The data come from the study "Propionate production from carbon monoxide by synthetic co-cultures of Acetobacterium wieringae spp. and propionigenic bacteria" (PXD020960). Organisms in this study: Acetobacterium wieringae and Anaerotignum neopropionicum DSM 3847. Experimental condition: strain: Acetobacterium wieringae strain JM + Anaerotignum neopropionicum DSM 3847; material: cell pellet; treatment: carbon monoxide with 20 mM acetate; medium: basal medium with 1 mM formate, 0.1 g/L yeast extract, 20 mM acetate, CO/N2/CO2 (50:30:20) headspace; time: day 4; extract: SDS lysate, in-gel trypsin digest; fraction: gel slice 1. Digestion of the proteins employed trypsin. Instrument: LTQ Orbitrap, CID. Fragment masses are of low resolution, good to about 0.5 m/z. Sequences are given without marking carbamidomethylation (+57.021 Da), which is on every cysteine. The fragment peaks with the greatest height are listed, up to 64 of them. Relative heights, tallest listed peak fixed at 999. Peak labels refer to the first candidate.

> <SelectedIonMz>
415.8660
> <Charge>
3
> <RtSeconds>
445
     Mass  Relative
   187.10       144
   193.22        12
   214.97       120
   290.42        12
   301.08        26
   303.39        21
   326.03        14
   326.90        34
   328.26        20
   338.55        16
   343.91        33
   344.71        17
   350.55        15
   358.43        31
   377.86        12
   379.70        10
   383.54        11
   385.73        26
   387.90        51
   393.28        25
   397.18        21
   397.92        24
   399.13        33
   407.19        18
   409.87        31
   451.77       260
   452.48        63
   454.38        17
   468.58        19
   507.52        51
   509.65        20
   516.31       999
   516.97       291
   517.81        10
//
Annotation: y9 2+ 451.77, y10 2+ +E 516.31, b2 +DV 214.97, a2 187.10
Putative peptide: DVEGAANNGDKR (90%)
Modifications: none
Chemical formula: C48H80N18O21
Explained intensity: 61%
Backbone bonds with an ion: 2 of 11
Source protein: Acetate kinase (ackA, A0ABY6HA57)
Position in protein: 285-296
Measured neutral mass: 1244.576 Da